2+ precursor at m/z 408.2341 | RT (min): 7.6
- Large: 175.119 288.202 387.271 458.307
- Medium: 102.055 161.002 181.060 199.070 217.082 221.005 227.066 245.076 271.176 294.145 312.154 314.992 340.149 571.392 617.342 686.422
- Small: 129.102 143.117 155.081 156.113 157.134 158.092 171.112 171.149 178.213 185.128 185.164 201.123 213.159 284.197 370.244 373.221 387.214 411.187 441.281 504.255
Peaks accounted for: 175.119 y1 +R, 288.202 y2 +I, 387.271 y3 +V, 458.307 y4 +A, 571.392 y5 +I, 686.422 y6 +D, 245.076 b2 +ED, 158.092 y1-NH3, 271.176 y2-NH3, 370.244 y3-NH3, 441.281 y4-NH3, 227.066 b2-H2O, 340.149 b3-H2O, 411.187 b4-H2O, 102.055 a1, 217.082 a2, 143.117 int. AV-CO, 157.134 int. IA-CO, 171.112 int. AV, 185.128 int. IA, 185.164 int. VI-CO, 213.159 int. VI, 284.197 int. IAV
Interpretation: EDIAVIR (confidence 99%)
Molecular formula: C35H62N10O12 | Precursor mass error: -1.5 ppm | Explained intensity: 78% | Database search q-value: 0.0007 | Neutral mass: 814.454 Da

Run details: Proteins were subjected to digestion with trypsin. What were the spectra measured on? Orbitrap Fusion Lumos.